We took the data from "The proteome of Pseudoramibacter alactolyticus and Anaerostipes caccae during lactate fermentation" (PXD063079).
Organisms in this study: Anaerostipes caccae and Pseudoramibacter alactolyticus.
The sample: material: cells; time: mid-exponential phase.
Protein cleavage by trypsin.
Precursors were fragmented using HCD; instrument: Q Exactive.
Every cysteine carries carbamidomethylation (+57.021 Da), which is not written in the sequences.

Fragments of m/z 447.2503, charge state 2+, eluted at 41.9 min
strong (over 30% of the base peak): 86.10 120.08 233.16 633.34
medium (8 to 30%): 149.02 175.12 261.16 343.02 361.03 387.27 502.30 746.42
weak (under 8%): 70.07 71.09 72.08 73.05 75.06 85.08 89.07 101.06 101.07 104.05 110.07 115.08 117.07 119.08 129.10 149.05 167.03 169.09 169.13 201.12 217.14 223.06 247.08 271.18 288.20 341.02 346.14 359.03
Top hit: FLMDVLR
Estimated probability: 99%
Modified residues: none; Formula: C41H68N10O10S; Calculated monoisotopic mass: 892.4841 Da; Matched intensity: 79%; Bond coverage: 6 of 6; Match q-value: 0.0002; Protein's organism: Anaerostipes caccae; Precursor neutral mass: 892.486 Da; Stretches of unproven order: none
Fragment matches: 72.08 = imm(V) | 86.10 = imm(L/I) | 104.05 = imm(M) | 120.08 = imm(F) | 175.12 = y1 | 233.16 = a2 | 247.08 = int(MD) | 261.16 = b2 | 271.18 = y2-NH3 | 288.20 = y2 | 346.14 = int(MDV) | 387.27 = y3 | 502.30 = y4 | 633.34 = y5 | 746.42 = y6